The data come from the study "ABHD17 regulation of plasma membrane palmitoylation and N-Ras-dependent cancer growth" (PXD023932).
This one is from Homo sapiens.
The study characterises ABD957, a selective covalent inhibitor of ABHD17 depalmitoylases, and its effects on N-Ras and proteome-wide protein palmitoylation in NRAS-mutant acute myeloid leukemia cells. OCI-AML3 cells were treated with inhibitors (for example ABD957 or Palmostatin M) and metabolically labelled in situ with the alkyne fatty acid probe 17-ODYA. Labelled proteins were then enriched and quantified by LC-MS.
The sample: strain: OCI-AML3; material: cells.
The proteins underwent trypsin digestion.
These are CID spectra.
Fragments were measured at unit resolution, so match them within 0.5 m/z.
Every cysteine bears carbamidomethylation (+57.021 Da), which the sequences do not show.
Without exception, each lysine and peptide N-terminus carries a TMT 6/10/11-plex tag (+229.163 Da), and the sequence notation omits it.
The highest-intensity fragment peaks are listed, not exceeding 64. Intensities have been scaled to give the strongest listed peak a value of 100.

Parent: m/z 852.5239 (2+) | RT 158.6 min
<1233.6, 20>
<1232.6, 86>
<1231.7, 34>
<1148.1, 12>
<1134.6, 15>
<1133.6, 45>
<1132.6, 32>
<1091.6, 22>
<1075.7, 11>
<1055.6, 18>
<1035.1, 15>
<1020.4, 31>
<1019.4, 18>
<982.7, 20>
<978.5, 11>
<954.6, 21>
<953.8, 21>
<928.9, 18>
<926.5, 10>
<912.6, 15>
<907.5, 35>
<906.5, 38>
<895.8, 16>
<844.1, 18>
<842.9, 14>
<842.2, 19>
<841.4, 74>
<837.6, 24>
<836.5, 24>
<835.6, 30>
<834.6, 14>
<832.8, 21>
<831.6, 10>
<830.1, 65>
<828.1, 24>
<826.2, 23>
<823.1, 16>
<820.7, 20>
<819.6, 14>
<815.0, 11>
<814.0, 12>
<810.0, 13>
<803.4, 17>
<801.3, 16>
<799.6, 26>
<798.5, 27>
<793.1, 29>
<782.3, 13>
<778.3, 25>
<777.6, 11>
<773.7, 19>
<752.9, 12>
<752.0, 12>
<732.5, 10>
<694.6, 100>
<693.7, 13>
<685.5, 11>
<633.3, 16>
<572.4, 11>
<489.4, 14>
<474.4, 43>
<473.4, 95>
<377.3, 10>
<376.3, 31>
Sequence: FVS[Formyl]ISDLLVPK
Reliability: 60%
Alternative assignments: FVSIS[Formyl]DLLVPK (confidence 30%)
Source protein: Rab GDP dissociation inhibitor beta (GDI2, P50395) | Protein positions: 380-390 | Measured neutral mass: 1703.033 Da
Peak labels, taking the likeliest candidate:
<1233.6, 20> ?
<1232.6, 86> ?
<1231.7, 34> b9
<1148.1, 12> ?
<1134.6, 15> ?
<1133.6, 45> ?
<1132.6, 32> b8
<1091.6, 22> ?
<1075.7, 11> ?
<1055.6, 18> ?
<1035.1, 15> ?
<1020.4, 31> ?
<1019.4, 18> ?
<982.7, 20> ?
<978.5, 11> ?
<954.6, 21> ?
<953.8, 21> ?
<928.9, 18> ?
<926.5, 10> ?
<912.6, 15> ?
<907.5, 35> ?
<906.5, 38> b6
<895.8, 16> ?
<844.1, 18> ?
<842.9, 14> ?
<842.2, 19> ?
<841.4, 74> ?
<837.6, 24> ?
<836.5, 24> ?
<835.6, 30> ?
<834.6, 14> ?
<832.8, 21> ?
<831.6, 10> ?
<830.1, 65> ?
<828.1, 24> ?
<826.2, 23> ?
<823.1, 16> ?
<820.7, 20> ?
<819.6, 14> ?
<815.0, 11> ?
<814.0, 12> ?
<810.0, 13> ?
<803.4, 17> ?
<801.3, 16> ?
<799.6, 26> ?
<798.5, 27> y5
<793.1, 29> ?
<782.3, 13> ?
<778.3, 25> ?
<777.6, 11> ?
<773.7, 19> ?
<752.9, 12> ?
<752.0, 12> ?
<732.5, 10> ?
<694.6, 100> ?
<693.7, 13> ?
<685.5, 11> y4
<633.3, 16> ?
<572.4, 11> y3
<489.4, 14> ?
<474.4, 43> ?
<473.4, 95> y2
<377.3, 10> ?
<376.3, 31> y1